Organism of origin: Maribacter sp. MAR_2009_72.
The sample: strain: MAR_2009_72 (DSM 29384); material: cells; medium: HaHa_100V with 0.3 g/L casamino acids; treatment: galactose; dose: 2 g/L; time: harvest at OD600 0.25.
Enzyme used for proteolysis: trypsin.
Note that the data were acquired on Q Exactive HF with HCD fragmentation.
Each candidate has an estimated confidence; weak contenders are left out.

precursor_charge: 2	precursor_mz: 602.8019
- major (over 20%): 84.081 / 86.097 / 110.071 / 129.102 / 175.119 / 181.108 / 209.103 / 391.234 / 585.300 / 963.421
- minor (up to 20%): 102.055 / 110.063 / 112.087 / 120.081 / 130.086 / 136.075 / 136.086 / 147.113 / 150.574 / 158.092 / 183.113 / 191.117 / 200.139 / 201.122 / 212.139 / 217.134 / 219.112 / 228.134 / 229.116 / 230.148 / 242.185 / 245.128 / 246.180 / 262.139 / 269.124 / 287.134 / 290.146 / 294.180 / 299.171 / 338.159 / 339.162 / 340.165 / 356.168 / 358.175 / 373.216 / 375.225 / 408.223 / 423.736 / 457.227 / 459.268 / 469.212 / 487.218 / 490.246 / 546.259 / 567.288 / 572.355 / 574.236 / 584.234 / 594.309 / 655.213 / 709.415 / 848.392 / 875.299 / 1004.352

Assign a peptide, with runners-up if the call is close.
LKDYNYNFK
Probability correct: 0.99

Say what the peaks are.
Imm-K-NH3 84.081
Imm-L/I 86.097
Imm-F 120.081
y1-H2O 129.102
y1-NH3 130.086
Imm-Y 136.075
y1 147.113
b2 242.185
y2 294.180
y3 408.223
y8^2 546.259
y6 848.392
y7 963.421

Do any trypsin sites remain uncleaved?
The sequence shows 1: after K2.

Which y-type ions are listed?
y1, y2, y3, y6, y7 and y8.

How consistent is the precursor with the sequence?
Computed m/z 602.8035, giving -2.6 ppm error.